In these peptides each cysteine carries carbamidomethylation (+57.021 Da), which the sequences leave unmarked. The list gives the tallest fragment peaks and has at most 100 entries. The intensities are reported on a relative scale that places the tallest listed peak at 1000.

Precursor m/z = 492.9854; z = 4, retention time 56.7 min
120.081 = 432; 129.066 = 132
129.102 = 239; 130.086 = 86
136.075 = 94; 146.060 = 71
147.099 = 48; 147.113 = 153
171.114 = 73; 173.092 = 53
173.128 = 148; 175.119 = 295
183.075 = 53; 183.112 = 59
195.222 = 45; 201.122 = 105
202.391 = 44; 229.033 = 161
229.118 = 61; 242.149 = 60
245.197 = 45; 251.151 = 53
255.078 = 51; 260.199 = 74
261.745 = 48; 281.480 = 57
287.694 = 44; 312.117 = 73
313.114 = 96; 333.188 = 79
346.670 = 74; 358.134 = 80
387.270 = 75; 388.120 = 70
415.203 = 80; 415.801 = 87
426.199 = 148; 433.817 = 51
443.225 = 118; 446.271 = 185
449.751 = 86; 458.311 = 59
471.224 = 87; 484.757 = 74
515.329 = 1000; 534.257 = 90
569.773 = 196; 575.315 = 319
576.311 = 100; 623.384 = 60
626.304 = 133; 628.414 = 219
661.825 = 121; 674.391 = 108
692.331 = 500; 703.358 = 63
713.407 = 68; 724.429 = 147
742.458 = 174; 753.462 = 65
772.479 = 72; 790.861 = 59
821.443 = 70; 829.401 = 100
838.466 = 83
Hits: {"LGAEEM[Oxidation]ALATHHPSAFDR": 0.99}
PTMs: oxidation on M6
Explained intensity: 27%
Bond coverage: 9 of 17
Source protein: BCL11 transcription factor A (BCL11A, Q9H165)
Taxon: Homo sapiens
Annotation:
120.08: immonium F
171.11: b2+
175.12: y1+
242.15: b3+
346.67: y6++
415.20: y7++
534.26: y9++
569.77: y10++
626.30: y11++
661.83: y12++
692.33: y6+
790.86: y14-H2O++
829.40: y7+

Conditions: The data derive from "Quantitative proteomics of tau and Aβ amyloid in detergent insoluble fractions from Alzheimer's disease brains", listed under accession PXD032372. Biological source: Homo sapiens. Sample conditions: material: frontal cortex; clinical group: Alzheimer's disease. The digestion used trypsin. MS instrument: Orbitrap Eclipse | fragmentation: HCD.